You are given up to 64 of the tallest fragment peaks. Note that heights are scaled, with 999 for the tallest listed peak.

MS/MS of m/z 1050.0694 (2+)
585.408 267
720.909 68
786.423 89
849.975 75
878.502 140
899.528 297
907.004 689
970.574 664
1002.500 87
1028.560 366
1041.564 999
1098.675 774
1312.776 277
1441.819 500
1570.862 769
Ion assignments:
m/z 585.41: y5
m/z 899.53: y8 +AQD
m/z 970.57: y9 +A
m/z 1098.68: y10 +K
m/z 720.91: y13 2+ +ENV
m/z 1041.56: precursor-NH3 2+
Match: TWGGKEENVKAAQDILLAR, probability 90%
Mods: none
Chemical formula: C92H151N27O29
Share of listed intensity explained: 51%
Bonds covered: 5 of 18
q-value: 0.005
From protein: Fructose-bisphosphate aldolase 1, chloroplastic (FBA1, Q9SJU4)
Protein positions: 349-367
Taxon: Arabidopsis thaliana

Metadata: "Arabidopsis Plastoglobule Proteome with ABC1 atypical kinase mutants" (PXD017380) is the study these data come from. Organism of origin: Arabidopsis thaliana. Conditions of this sample: strain: Col-0; time: 2.5 weeks growth; medium: soil, 16 hour photoperiod. The digest was prepared with trypsin. Mass spectrometer used: Q Exactive.